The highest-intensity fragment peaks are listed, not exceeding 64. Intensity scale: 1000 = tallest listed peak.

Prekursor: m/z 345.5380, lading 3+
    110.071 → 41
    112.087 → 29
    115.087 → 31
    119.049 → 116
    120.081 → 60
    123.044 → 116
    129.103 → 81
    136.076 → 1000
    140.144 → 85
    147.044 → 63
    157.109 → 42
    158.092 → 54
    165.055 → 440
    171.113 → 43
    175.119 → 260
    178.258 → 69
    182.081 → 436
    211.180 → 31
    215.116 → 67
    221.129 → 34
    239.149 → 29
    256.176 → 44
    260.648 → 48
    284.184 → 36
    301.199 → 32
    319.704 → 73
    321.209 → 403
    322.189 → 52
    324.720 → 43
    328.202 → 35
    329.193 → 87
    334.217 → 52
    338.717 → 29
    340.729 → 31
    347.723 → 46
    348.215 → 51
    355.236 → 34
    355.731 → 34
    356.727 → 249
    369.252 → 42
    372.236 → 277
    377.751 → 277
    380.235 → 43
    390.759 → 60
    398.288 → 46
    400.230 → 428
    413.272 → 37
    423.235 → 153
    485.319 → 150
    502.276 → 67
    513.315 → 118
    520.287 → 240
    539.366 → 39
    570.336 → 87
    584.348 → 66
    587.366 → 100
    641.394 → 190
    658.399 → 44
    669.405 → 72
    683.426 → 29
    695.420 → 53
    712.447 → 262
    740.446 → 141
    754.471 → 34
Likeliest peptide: RLKDGVLAY
Probability correct: 0.98
Next best: none in contention
Modifications: none | Chemical formula: C47H79N13O13 | Error: +0.1 ppm | Matched intensity: 26% | From protein: Protein RRP5 homolog (PDCD11, Q14690) | Organism: Homo sapiens | Order not fixed by the main ion series: R1-K3, L7-A8
Peak assignments: y1 at 182.081, b3 at 398.288, b4 at 513.315, b5 at 570.336, b6 at 669.405, a4 at 485.319, R-NH3 immonium at 112.087, Y immonium at 136.076

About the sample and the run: The sample was prepared from Homo sapiens. Sample details: clinical group: acute myeloid leukemia; extract: HLA-bound peptides (immunoprecipitation). There was no protease digestion in this experiment. Frag. method: HCD.